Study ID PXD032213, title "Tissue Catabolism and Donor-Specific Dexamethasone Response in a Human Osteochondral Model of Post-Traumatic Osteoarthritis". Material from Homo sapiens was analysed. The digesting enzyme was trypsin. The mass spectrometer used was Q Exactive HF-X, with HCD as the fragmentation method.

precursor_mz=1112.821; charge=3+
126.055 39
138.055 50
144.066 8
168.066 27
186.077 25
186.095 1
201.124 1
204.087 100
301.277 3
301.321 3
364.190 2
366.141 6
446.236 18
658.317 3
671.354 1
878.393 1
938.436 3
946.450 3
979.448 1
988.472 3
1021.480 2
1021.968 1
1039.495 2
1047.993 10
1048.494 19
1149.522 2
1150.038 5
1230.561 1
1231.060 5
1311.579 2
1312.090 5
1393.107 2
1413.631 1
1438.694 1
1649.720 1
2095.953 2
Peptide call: TVYVHANQTGYPDPSSR, glycosylated (about 1445 Da of glycan, composition uncertain), high
Neutral mass: 3335.441 Da
Fragment matches:
| m/z | ion |
|---|---|
| 446.236 | y4 |
| 658.317 | y6 |
| 878.393 | y8 |
| 979.448 | y9 |
| 201.124 | b2 |
| 364.190 | b3 |
| 671.354 | b6 |
| 138.055 | HexNAc fragment |
| 144.066 | HexNAc fragment |
| 168.066 | HexNAc-2H2O |
| 186.077 | HexNAc-H2O |
| 204.087 | HexNAc |
| 366.141 | HexHexNAc |
| 946.450 | Y0^2 |
| 1047.993 | Y1^2 |
| 1149.522 | Y2^2 |
| 1230.561 | Y3^2 |
| 1311.579 | Y4^2 |
| 1048.494 | Y1^2 isotope |
| 1312.090 | Y4^2 isotope |